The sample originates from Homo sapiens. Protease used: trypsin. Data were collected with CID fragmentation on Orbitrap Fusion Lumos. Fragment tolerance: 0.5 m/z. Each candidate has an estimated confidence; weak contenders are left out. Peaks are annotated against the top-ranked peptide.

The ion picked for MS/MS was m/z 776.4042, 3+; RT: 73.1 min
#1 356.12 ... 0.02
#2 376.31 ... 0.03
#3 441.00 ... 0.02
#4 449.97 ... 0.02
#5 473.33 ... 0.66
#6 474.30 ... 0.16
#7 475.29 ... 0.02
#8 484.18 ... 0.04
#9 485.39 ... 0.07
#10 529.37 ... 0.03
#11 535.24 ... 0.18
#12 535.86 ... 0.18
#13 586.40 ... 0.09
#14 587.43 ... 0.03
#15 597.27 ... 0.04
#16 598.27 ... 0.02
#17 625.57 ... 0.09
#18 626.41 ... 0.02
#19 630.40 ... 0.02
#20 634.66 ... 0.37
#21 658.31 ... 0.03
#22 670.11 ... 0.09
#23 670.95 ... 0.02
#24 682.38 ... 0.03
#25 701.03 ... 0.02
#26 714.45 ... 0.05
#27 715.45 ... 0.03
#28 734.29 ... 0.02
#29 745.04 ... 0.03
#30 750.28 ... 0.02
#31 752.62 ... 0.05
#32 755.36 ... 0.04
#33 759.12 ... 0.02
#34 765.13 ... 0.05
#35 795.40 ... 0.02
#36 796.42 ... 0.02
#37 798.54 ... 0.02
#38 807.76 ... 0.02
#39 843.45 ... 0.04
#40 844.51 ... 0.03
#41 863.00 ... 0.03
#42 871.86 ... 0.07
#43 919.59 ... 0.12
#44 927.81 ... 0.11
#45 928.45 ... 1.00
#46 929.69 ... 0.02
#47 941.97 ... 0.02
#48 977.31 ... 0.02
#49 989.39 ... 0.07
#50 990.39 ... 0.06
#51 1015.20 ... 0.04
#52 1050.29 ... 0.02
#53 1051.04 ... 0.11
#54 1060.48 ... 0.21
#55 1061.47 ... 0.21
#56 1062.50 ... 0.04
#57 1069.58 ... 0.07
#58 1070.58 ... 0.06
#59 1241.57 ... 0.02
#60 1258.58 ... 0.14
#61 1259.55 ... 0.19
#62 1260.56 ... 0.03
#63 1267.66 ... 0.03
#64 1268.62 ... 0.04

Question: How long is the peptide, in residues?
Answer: Length: 17 residues.

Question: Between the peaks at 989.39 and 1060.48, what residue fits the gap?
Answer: Gap 71.09: alanine (A), residue mass 71.04.

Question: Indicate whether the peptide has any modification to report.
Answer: Yes, the following: a TMT 6/10/11-plex tag on the N-terminus, carbamidomethylation on C7 and a TMT 6/10/11-plex tag on K17.

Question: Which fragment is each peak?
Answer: 376.31 -> y1; 473.33 -> y2; 474.30 -> y2 isotope; 529.37 -> b3; 535.24 -> y7++; 586.40 -> y3; 587.43 -> y3 isotope; 625.57 -> y9-H2O++; 634.66 -> y9++; 658.31 -> b4; 670.11 -> y10++; 714.45 -> y4; 715.45 -> y4 isotope; 755.36 -> b5-NH3; 843.45 -> y5; 844.51 -> y5 isotope; 927.81 -> b15++; 989.39 -> b7; 1060.48 -> b8; 1069.58 -> y7; 1070.58 -> y7 isotope; 1258.58 -> b10; 1267.66 -> y9

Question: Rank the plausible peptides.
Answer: [+229.1629]-DIAENGC[+57.0215]APTPEEQLPK[+229.1629] (confident)

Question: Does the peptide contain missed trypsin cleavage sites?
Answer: No, none.

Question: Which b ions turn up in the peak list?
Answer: b3, b4, b7, b8, b10 and b15.

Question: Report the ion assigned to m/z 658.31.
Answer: The peak at m/z 658.31 comes from b4, that is, the first 4 residues (DIAE), charge 1+.